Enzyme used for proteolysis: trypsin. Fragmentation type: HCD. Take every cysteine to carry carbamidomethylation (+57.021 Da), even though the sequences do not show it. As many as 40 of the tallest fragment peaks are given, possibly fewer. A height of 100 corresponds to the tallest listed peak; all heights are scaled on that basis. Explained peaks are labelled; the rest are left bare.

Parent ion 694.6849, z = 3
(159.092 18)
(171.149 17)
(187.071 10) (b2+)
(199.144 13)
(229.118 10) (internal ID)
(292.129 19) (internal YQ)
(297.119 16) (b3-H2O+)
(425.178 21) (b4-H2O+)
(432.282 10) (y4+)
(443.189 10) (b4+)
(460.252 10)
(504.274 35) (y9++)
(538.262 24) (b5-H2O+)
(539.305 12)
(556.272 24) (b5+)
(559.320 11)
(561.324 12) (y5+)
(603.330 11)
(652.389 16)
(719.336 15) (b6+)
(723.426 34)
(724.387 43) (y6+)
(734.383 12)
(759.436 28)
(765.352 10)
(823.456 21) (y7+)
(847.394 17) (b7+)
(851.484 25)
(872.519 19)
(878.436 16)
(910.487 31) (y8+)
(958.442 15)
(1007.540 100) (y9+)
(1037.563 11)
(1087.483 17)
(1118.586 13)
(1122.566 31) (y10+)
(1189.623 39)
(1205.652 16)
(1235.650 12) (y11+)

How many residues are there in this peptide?
It has 18 residues.

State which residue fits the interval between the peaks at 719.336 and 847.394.
The residue matching the gap of 128.058 is glutamine (Q), residue mass 128.059.

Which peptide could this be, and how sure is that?
EGQQLYQIDPSVYEATLK
How sure: 99%
Apparently also in the isolation window: VVADMLTVVGIDR/2 at m/z 694.39, with b2+ 199.144, y4+ 460.252, y5+ 559.320, y7+ 759.436, y8+ 872.519, y10+ 1118.586, y11+ 1189.623